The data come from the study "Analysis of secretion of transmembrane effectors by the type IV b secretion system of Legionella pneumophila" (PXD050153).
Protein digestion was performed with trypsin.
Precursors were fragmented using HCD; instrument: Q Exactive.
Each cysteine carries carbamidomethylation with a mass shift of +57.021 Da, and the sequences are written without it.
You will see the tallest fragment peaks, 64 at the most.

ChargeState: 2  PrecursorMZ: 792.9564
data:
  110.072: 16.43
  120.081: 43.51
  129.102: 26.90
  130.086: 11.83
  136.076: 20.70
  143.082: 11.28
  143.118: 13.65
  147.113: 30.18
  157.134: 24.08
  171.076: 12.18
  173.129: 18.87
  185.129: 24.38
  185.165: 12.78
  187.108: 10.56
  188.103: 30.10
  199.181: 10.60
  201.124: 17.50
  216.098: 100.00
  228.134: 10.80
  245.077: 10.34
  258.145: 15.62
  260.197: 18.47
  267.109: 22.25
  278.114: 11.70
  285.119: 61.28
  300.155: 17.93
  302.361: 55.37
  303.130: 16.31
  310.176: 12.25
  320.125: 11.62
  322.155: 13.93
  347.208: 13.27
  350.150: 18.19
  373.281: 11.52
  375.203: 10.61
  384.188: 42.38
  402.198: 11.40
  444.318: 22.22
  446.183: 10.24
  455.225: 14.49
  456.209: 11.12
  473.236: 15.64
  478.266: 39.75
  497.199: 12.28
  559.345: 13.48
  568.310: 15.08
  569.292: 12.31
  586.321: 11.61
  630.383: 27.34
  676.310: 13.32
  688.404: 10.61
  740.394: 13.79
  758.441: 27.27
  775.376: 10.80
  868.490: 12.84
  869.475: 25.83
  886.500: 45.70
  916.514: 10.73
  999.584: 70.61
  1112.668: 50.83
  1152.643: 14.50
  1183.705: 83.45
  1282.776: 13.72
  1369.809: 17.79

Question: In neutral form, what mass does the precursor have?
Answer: Using (m/z − 1.00728) × 2, the mass is 1583.898 Da.

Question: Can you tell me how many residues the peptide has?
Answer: Its length is 15 residues.

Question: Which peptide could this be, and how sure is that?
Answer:
#1 NTSVALLQQADALLK | 99%

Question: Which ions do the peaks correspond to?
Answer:
| m/z | ion |
|---|---|
| 129.102 | y1-H2O |
| 130.086 | y1-NH3 |
| 147.113 | y1 |
| 157.134 | internal AL-CO |
| 185.129 | internal AL |
| 187.108 | internal SV |
| 188.103 | a2 |
| 216.098 | b2 |
| 258.145 | internal SVA |
| 260.197 | y2 |
| 285.119 | b3-H2O |
| 300.155 | internal DAL |
| 303.130 | b3 |
| 373.281 | y3 |
| 384.188 | b4-H2O |
| 402.198 | b4 |
| 444.318 | y4 |
| 455.225 | b5-H2O |
| 456.209 | b5-NH3 |
| 473.236 | b5 |
| 559.345 | y5 |
| 568.310 | b6-H2O |
| 569.292 | b6-NH3 |
| 586.321 | b6 |
| 630.383 | y6 |
| 758.441 | y7 |
| 868.490 | y8-H2O |
| 869.475 | y8-NH3 |
| 886.500 | y8 |
| 999.584 | y9 |
| 1112.668 | y10 |
| 1183.705 | y11 |
| 1282.776 | y12 |
| 1369.809 | y13 |